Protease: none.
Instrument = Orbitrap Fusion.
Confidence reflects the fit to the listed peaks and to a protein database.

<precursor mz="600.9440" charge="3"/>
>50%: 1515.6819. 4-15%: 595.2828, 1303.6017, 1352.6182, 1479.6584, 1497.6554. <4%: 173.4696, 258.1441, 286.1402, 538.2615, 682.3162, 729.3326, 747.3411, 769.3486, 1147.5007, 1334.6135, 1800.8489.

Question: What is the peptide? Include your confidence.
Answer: DGIPDRFSGSSSGAERY (99%)

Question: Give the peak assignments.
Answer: y14 1515.6819 | y12 1303.6017 | y5 595.2828 | y6 682.3162 | b3 286.1402 | y11 1147.5007 | a3 258.1441 | y7 769.3486 | y4 538.2615

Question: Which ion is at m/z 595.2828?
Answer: The annotation at m/z 595.2828 is y5, which stands for the last 5 residues (GAERY), charge 1+.